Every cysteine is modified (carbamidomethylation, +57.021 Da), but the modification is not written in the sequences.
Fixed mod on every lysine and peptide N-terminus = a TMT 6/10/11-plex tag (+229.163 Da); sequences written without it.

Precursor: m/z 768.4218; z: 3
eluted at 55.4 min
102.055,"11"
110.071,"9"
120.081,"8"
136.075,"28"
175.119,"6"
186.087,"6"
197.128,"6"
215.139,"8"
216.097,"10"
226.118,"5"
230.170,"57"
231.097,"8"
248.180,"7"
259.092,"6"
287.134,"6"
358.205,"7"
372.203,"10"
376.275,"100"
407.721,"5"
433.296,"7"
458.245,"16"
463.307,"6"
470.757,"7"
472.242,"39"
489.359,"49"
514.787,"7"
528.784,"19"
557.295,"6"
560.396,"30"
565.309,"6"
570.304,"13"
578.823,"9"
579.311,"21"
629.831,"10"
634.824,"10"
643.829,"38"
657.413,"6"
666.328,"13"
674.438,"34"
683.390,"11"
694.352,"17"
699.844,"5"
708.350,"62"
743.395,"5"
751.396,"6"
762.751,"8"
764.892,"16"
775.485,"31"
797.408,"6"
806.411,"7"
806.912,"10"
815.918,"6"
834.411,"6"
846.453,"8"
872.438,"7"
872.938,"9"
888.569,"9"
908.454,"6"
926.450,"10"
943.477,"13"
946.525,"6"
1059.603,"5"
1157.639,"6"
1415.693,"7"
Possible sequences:
- NRNEAELTEELTNAIK: 99%
Modifications: only the fixed ones
Calculated mass: 2302.2534 Da
Bonds covered: 12 of 15
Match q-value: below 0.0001
Protein's organism: Mus musculus
Peak labels: 102.055 imm E, 186.087 int NA, 197.128 int LT-H2O, 215.139 int LT, 216.097 int TN, 230.170 whole tag, 231.097 int TE, 259.092 int EE, 287.134 int TNA, 372.203 b4^2, 376.275 y1, 407.721 b5^2, 472.242 b6^2, 489.359 y2, 528.784 b7^2, 560.396 y3, 570.304 b8-H2O^2, 579.311 b8^2, 634.824 b9-H2O^2, 643.829 b9^2, 657.413 y4-NH3, 674.438 y4, 699.844 b10-NH3^2, 708.350 b10^2, 743.395 b4, 762.751 p-NH3^3, 764.892 b11^2, 775.485 y5, 797.408 b5-NH3, 806.411 b12-H2O^2, 806.912 b12-H2O^2 isotope, 872.438 b13^2, 872.938 b13^2 isotope, 888.569 y6, 926.450 b6-NH3, 943.477 b6, 1415.693 b10

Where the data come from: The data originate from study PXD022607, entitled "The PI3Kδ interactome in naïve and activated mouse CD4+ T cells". The sample was obtained from Mus musculus. Experimental condition: material: CD4+ T cell blasts; extract: streptavidin affinity purification; mixed: p110δ-AviTag vs control pull-down, unstimulated vs TCR-stimulated. The sample was digested using trypsin. Peptides were fragmented with HCD and the spectra were recorded on Q Exactive Plus.